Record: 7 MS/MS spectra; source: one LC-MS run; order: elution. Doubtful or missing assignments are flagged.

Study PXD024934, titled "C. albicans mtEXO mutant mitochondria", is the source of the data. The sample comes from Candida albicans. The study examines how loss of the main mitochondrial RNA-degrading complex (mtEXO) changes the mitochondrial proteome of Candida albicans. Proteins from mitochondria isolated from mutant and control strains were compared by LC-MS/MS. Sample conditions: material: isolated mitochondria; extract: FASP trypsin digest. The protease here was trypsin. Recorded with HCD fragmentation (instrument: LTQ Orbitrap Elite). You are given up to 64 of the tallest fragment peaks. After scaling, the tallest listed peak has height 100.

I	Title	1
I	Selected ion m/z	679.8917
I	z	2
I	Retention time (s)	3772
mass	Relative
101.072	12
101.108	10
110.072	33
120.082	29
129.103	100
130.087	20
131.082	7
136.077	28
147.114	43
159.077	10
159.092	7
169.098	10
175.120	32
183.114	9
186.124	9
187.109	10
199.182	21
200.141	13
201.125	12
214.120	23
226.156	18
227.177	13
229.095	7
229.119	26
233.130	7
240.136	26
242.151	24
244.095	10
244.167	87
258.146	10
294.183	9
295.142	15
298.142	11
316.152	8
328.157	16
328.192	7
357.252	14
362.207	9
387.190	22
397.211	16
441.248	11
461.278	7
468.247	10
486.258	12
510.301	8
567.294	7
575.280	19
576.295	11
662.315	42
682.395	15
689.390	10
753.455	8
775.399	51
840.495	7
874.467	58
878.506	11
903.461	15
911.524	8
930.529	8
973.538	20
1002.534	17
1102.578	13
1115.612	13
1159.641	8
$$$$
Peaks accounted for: y1 +K at 147.114 | y3 +NT at 362.207 | y4 +V at 461.278 | y5 +D at 576.295 | y6 +I at 689.390 | y8 +QI at 930.529 | b2 +VN at 214.120 | b3 +N at 328.157 | y1-H2O at 129.103 | y1-NH3 at 130.087 | a2 at 186.124 | immonium Q at 101.072 | immonium K at 101.108
Potential peptides:
* VNNVQIIDVNTK picked at isotope +2 (85%)
Formula: C58H101N17O20; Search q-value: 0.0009; Source protein: Vesicular-fusion protein SEC18 (SEC18, P34732); Species: Candida albicans

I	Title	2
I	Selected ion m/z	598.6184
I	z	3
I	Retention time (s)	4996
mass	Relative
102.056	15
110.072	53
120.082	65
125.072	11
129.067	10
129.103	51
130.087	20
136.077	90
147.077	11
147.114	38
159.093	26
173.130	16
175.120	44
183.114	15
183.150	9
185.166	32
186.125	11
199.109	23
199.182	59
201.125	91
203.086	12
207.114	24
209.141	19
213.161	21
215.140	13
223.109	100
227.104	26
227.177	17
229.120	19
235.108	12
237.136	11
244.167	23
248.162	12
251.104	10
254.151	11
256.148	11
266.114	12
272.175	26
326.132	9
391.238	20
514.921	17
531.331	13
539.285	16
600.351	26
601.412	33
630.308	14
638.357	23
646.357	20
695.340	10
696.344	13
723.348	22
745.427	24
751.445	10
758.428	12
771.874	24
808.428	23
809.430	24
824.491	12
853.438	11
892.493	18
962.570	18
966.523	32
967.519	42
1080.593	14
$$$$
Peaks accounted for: y1 +R at 175.120 | y4 +EVK at 531.331 | y5 +D at 646.357 | y6 +V at 745.427 | y7 +F at 892.493 | y10++ +DDH at 630.308 | y11++ +W at 723.348 | y12++ +P at 771.874 | y12+++ at 514.921 | b2 +SY at 251.104 | a2 at 223.109 | immonium E at 102.056 | immonium H at 110.072 | immonium F at 120.082 | immonium Y at 136.077 | immonium W at 159.093
Potential peptides:
* SYPWDDHFVDEVKR picked at isotope +1 (99%)
Formula: C82H113N21O25; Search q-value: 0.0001; Source protein: Ptr22p (PTR22, Q59ST2); Species: Candida albicans

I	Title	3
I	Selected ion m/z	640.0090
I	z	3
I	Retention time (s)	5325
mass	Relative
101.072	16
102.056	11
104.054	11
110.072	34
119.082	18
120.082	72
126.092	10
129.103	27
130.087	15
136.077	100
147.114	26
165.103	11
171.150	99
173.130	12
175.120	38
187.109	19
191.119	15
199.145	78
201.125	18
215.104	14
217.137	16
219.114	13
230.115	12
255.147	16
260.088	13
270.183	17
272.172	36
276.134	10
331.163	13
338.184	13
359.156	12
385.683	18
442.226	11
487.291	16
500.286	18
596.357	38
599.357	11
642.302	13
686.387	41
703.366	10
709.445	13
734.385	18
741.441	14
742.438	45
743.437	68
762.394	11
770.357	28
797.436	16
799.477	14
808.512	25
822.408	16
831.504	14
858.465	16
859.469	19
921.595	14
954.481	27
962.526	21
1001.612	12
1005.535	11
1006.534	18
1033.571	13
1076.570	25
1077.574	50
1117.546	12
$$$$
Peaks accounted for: y1 +R at 175.120 | y2 +P at 272.172 | y4 +VE at 500.286 | y5 +V at 599.357 | y6 +S at 686.387 | y7 +L at 799.477 | y9 +AY at 1033.571 | b6 at 642.302 | b7 +Q at 770.357 | b7++ at 385.683 | b8++ +L at 442.226 | b9 +A at 954.481 | b10 +Y at 1117.546 | y2-NH3 at 255.147 | immonium Q at 101.072 | immonium E at 102.056 | immonium Y at 136.077
Potential peptides:
* RADQGNQLAYLSVVEPR picked at isotope +2 (99%)
Formula: C82H134N26O27; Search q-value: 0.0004; Source protein: Probable NADPH dehydrogenase (CAALFM_C601420CA, Q5A4J9); Species: Candida albicans

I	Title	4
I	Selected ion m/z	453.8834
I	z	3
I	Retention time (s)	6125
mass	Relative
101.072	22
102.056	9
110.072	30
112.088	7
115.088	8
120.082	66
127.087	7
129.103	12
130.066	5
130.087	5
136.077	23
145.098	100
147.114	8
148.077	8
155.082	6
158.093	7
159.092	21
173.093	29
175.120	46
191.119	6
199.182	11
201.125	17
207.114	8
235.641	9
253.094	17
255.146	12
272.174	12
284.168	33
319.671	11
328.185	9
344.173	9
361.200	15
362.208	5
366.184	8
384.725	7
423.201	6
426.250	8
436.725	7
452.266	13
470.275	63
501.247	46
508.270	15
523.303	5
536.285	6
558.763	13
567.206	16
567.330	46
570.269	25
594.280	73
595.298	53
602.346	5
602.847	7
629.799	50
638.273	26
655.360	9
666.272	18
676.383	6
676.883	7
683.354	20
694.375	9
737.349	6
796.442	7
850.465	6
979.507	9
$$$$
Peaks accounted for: y1 +R at 175.120 | y2 +W at 361.200 | y3 +F at 508.270 | y4 +S at 595.298 | y5 +V at 694.375 | y7 +GV at 850.465 | y8 +E at 979.507 | y9++ +D(na) at 558.763 | y10++ +A at 594.280 | y11++ +A at 629.799 | b2 +TA at 173.093 | b6 at 567.206 | b7 +V at 666.272 | y1-NH3 at 158.093 | y2-NH3 at 344.173 | b2-H2O at 155.082 | a2 at 145.098 | immonium E at 102.056 | immonium R-NH3 at 112.088 | immonium F at 120.082 | immonium W at 159.092
Potential peptides:
* TAADEGVVSFWR plus a sodium ion in place of a proton (+21.982 Da), site not determined (90%)
Source protein: ADP/ATP translocase (PET9, Q5A516); Species: Candida albicans

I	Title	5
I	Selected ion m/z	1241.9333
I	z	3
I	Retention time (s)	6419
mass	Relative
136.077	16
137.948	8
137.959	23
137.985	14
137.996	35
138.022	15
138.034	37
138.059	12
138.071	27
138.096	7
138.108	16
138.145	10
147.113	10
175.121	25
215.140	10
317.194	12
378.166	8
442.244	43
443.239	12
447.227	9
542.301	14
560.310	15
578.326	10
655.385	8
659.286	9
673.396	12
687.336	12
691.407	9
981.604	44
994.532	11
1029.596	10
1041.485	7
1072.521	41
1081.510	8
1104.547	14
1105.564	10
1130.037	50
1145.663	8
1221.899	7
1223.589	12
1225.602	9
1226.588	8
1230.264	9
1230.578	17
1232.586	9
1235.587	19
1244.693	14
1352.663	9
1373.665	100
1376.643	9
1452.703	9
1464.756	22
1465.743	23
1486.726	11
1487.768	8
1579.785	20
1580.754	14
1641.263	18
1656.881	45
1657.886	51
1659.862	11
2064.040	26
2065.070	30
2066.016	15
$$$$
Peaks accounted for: y1 +R at 175.121 | y3 +AA at 317.194 | y12 at 1352.663 | y13 +I at 1465.743 | y14 +D at 1580.754 | b4 at 442.244 | b18++ at 1072.521 | b19++ +D at 1130.037 | immonium Y at 136.077
Potential peptides:
* GRLDSYENHQRPELVSFDDISYNN(deam)LSQVEAAR (15%)
* GRLDSYENHQRPELVSFDDISYN(deam)NLSQVEAAR (15%)
* GRLDSYENHQRPELVSFDDISYNNLSQ(deam)VEAAR (5%)
* GRLDSYENHQRPELVSFDDISYNNLSQVEAAR picked at isotope +1 (5%)

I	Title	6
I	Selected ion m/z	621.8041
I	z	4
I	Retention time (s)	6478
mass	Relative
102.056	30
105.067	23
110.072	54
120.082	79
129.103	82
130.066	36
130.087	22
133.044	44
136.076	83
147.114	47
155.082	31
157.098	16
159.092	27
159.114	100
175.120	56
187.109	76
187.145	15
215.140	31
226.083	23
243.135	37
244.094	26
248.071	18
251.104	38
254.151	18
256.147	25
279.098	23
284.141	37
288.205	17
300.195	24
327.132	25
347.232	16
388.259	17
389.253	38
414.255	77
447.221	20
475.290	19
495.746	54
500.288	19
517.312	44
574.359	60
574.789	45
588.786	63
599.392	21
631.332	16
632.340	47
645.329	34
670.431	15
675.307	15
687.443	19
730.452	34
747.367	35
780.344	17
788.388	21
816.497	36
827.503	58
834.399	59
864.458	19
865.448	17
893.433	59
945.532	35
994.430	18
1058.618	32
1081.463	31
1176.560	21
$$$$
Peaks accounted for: y1 +R at 175.120 | y2 +I at 288.205 | y3 +T at 389.253 | y4 +Q at 517.312 | y5 +D at 632.340 | y6 +D at 747.367 | y7 +S at 834.399 | y8 +C(cam) at 994.430 | y9 +S at 1081.463 | b2 +GV at 157.098 | b7 at 780.344 | b8 +L at 893.433 | b8++ at 447.221 | b9++ +P at 495.746 | b10 +W at 1176.560 | b10++ at 588.786 | b11++ +I at 645.329 | y4-NH3 at 500.288 | a2 at 129.103 | immonium H at 110.072 | immonium F at 120.082 | immonium C(cam) at 133.044 | immonium W at 159.092
Potential peptides:
* GVSFHHDLPWIISC(cam)SDDQTIR picked at isotope +1 (99%)
Formula: C109H163N31O34S; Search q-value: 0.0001; Source protein: Coatomer subunit alpha (CAALFM_C301720CA, A0A1D8PJB0); Species: Candida albicans

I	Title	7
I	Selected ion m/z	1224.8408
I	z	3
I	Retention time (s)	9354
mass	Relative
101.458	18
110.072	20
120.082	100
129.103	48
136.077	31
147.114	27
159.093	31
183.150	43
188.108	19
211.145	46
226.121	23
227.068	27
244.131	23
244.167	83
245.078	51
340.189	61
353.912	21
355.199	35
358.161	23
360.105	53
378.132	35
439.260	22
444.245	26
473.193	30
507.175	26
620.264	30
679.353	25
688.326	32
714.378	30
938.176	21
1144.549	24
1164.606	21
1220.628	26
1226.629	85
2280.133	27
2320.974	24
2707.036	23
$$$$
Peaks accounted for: y1 +K at 147.114 | y2 +P at 244.167 | y4 +AE at 444.245 | y6 +ED at 688.326 | b3 +FDD at 378.132 | b4 +E at 507.175 | b5 +I at 620.264 | y1-H2O at 129.103 | y3-H2O at 355.199 | int PIE at 340.189 | int DEI at 358.161 | int DDE at 360.105 | int PIEV at 439.260 | int DDEI at 473.193 | immonium F at 120.082
Potential peptides:
* FDDEILPIEVFQEDEDAEDEDEDEDEDAEPK picked at isotope +3 (60%)